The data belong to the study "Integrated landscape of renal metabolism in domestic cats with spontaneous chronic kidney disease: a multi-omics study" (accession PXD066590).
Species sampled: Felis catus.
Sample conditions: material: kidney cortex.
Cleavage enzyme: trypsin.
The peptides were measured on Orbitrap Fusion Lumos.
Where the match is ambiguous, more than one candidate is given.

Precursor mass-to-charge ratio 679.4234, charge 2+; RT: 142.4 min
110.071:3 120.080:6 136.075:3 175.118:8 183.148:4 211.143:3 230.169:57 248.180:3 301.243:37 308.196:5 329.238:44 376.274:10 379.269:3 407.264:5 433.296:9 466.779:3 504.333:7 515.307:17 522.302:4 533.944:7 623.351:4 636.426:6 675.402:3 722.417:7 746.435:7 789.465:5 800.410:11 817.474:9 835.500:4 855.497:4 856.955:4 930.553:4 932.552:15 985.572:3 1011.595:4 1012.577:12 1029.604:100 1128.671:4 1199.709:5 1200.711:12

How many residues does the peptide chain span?
The peptide has 10 residues.

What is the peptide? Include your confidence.
(+229.16)-VPPLVTSFIR
P(correct): 0.99

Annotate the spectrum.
{"120.080": "imm. F", "175.118": "y1", "183.148": "internal PL-CO", "211.143": "internal PL", "230.169": "tag ion", "301.243": "a1", "308.196": "internal PPL", "329.238": "b1", "407.264": "internal PPLV", "466.779": "y8^2", "515.307": "y9^2", "522.302": "y4", "623.351": "y5", "636.426": "b4", "722.417": "y6", "835.500": "y7", "932.552": "y8", "1011.595": "y9-H2O", "1012.577": "y9-NH3", "1029.604": "y9"}

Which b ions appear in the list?
b1 and b4.

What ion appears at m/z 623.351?
The m/z 623.351 peak is y5, meaning the last 5 residues (TSFIR), charge 1+.